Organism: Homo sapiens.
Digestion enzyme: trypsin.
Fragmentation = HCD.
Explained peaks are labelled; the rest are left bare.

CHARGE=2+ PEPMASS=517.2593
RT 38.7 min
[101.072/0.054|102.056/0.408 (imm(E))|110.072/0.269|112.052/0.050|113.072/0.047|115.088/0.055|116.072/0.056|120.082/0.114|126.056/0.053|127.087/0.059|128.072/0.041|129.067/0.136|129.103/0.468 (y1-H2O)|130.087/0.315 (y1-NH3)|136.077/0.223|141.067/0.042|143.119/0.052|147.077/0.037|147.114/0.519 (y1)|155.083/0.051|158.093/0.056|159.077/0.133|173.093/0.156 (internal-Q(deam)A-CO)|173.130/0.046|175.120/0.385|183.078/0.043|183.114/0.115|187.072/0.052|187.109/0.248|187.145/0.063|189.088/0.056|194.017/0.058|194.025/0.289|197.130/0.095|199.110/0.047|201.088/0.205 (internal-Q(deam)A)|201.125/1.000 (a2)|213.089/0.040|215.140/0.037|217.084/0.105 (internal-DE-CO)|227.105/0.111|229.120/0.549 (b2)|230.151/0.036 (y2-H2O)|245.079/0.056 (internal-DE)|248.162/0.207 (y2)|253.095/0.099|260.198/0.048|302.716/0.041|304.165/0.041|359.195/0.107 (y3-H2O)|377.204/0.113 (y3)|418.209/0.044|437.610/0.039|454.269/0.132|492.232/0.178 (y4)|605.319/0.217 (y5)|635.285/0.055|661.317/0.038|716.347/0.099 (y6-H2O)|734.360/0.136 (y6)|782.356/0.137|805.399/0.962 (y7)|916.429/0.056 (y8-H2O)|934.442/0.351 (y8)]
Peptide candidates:
1. VQ(deam)AELDETK [99%]
PTMs: deamidation on Q2 | Monoisotopic mass: 1032.4975 Da | Mass error: +6.3 ppm | Matched intensity: 62% | Cleavages seen: 8 of 8 | Species: Homo sapiens | Neutral mass: 1032.504 Da | Stretches of unproven order: none